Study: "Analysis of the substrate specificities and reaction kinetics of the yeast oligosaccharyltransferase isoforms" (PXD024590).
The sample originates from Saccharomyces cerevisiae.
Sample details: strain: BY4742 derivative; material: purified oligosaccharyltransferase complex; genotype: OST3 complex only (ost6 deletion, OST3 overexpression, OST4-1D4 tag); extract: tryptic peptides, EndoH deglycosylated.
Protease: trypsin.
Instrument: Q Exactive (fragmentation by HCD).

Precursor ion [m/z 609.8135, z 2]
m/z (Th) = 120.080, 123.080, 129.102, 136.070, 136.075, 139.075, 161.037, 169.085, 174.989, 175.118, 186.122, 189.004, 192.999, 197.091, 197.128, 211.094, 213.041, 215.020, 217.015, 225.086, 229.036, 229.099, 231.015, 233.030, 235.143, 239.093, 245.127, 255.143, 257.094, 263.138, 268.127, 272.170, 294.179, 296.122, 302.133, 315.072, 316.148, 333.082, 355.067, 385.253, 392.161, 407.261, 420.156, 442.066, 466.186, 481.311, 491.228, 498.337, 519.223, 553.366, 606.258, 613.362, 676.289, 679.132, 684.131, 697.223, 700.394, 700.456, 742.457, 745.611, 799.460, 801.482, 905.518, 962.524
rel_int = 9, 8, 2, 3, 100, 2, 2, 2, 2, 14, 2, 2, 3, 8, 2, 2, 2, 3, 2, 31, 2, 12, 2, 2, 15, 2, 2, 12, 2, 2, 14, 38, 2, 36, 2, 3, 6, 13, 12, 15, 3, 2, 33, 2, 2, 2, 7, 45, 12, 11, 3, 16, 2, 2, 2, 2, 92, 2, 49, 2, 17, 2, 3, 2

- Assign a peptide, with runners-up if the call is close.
  - SFFHSLDLPR	very likely

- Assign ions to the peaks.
  y(6) = 700.394; y(2) = 272.170; y(5) = 613.362; y(3) = 385.253; y(1) = 175.118; y(2)-NH3 = 255.143; imm(F) = 120.080; SLD internal = 316.148; b(5) = 606.258

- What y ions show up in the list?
  y1, y2, y3, y5 and y6.

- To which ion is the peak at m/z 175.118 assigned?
  m/z 175.118 is due to y(1), that is, the last residue (R), charge 1+.

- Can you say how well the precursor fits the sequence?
  Against the calculated m/z of 609.8169, the error is -5.6 ppm.